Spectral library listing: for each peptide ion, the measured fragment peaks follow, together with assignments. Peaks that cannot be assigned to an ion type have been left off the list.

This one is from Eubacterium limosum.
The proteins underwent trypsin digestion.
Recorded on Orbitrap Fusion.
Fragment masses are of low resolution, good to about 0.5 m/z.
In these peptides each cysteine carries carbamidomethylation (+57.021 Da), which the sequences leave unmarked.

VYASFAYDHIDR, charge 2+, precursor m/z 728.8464
235.21; 15 = a2,
263.08; 26 = b2,
290.18; 18 = y2,
540.36; 35 = y4,
562.49; 26 = y9(2+),
597.96; 100 = y10(2+),
639.44; 16 = b6,
679.43; 37 = y11(2+),
719.69; 51 = precursor-H2O(2+),
818.48; 77 = y6,
819.66; 21 = y6 M+1,
889.56; 90 = y7,
890.54; 22 = y7 M+1,
1026.58; 17 = a9,
1036.57; 39 = y8,
1123.62; 55 = y9,
1124.67; 25 = y9 M+1,
1194.67; 43 = y10,
1195.72; 35 = y10 M+1,
1282.69; 14 = b11
Posterior probability: 99%

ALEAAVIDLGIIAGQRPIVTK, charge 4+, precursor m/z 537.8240
185.11; 3 = b2,
448.94; 24 = b9(2+),
449.88; 44 = y8(2+),
456.20; 17 = b5,
457.25; 4 = b5 M+1,
477.42; 9 = b10(2+),
485.49; 19 = y9(2+),
494.58; 8 = y14(3+),
555.31; 11 = b6,
556.24; 5 = b6 M+1,
590.45; 12 = b12(2+),
598.64; 19 = y11(2+),
626.01; 24 = b13(2+),
627.09; 100 = y12(2+),
655.74; 13 = y19(3+),
668.31; 5 = b7,
683.80; 12 = y13(2+),
741.11; 14 = y14(2+),
783.52; 19 = b8,
784.49; 7 = b8 M+1,
797.77; 8 = y15(2+),
953.56; 4 = b10
Posterior probability: 99%

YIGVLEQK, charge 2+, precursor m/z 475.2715
249.09; 47 = a2,
275.27; 2 = y2,
277.15; 28 = b2,
334.35; 2 = b3,
404.33; 4 = y3,
433.23; 10 = b4,
434.41; 2 = b4 M+1,
517.41; 14 = y4,
546.40; 3 = b5,
647.45; 3 = a6,
673.46; 100 = y6,
674.42; 34 = y6 M+1,
675.47; 4 = b6
Posterior probability: 99%

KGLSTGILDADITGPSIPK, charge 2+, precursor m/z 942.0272
541.26; 16 = y5,
598.39; 25 = y6,
657.48; 21 = b7,
699.45; 16 = y7,
770.47; 35 = b8,
771.36; 12 = b8 M+1,
812.54; 39 = y8,
813.40; 12 = y8 M+1,
885.59; 55 = b9,
886.69; 14 = b9 M+1,
932.90; 27 = precursor-H2O(2+),
998.56; 64 = y10,
999.59; 19 = y10 M+1,
1071.70; 50 = b11,
1072.62; 12 = b11 M+1,
1113.74; 51 = y11,
1114.69; 23 = y11 M+1,
1184.64; 32 = b12,
1226.71; 51 = y12,
1227.80; 23 = y12 M+1,
1285.87; 39 = b13,
1339.90; 12 = y13,
1342.86; 25 = b14,
1343.81; 14 = b14 M+1,
1396.83; 22 = y14,
1497.75; 13 = y15,
1621.99; 24 = b17-H2O,
1639.94; 100 = b17,
1641.04; 43 = b17 M+1
Posterior probability: 99%